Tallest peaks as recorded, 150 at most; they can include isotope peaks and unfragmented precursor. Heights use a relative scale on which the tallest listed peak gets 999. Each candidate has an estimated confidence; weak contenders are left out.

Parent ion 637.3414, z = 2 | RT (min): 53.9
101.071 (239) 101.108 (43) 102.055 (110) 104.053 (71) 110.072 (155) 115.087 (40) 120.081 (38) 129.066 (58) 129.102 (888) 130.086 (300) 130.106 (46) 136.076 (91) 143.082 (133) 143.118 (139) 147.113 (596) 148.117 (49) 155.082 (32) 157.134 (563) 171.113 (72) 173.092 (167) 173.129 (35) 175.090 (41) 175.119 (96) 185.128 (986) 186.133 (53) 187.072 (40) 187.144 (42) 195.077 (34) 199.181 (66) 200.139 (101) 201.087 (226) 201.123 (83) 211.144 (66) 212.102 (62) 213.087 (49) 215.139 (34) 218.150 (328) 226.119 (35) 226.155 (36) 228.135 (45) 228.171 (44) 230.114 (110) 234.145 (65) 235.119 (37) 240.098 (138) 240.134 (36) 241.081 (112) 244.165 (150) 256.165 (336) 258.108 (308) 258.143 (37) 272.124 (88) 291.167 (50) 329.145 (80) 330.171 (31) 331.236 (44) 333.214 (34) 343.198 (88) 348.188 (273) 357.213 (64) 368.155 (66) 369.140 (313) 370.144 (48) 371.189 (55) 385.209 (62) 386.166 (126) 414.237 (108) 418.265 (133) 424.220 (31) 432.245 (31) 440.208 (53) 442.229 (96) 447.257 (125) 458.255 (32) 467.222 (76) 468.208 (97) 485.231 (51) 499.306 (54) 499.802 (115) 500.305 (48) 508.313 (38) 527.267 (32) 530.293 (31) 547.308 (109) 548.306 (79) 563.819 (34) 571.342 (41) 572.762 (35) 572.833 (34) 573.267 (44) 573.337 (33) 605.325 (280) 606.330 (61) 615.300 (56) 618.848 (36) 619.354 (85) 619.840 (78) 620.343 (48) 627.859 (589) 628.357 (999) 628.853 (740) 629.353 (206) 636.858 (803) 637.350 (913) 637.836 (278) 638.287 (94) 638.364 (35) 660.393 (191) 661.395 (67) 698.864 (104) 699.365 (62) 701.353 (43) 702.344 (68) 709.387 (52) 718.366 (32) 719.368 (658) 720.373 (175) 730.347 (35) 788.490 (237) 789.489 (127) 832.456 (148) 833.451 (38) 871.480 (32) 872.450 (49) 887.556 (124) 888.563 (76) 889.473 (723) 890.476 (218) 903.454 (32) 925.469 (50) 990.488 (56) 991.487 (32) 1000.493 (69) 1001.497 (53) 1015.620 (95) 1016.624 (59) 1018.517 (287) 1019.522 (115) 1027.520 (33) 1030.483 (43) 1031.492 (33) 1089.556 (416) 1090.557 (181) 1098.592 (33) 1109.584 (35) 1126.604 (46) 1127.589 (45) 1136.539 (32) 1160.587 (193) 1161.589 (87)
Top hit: IAAEGINGTVGGSK (99%)
Chemical formula: C53H92N16O20
Calculated monoisotopic mass: 1272.6674 Da
Mass error: +0.7 ppm
Intensity explained: 47%
Cleavages seen: 12 of 13
Precursor neutral mass: 1272.668 Da
Explained peaks: b2 (185.13), y1-H2O (129.10), y10 (889.47), y8 (719.37), y1 (147.11), a2 (157.13), y12 (1089.56), b3 (256.17), y1-NH3 (130.09), y11 (1018.52), y7 (605.33), y4 (348.19), internal AE (201.09), y10 M+1 (890.48), y13 (1160.59), y12 M+1 (1090.56), y8 M+1 (720.37), internal AE-CO (173.09), y9 (832.46), internal GI-CO (143.12), internal AA (143.08), y5 (447.26), y11 M+1 (1019.52), Imm-E (102.06), a5 (414.24), internal IN-CO (200.14), b5 (442.23), internal AAE (272.12), y13 M+1 (1161.59), internal TV (201.12), internal AAEG (329.15), internal GI (171.11), y8-NH3 (702.34), y2 (234.15), a4 (357.21), b4 (385.21), y7 M+1 (606.33), b2 M+1 (186.13), y3 (291.17), y1 M+1 (148.12), y10-NH3 (872.45), y1-H2O M+1 (130.11), internal IN (228.14), a3 (228.17), y8-H2O (701.35), Imm-K (101.11), internal EG (187.07), internal AA-CO (115.09), y9 M+1 (833.45), internal GTV (258.14), internal GTV-H2O (240.13), internal TV-CO (173.13), b5-H2O (424.22), y6-H2O (530.29)
Likely also present: QEQVKIESLAK (2+), giving y2 (218.15), b2 (258.11), y3 (331.24), b3 (386.17), y4 (418.27), y5 (547.31), y6 (660.39), y7 (788.49), y8 (887.56), y9 (1015.62), b10 (1126.60)

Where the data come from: The study's record names Homo sapiens and Mus musculus. The sample was digested using trypsin. Acquired on Q Exactive.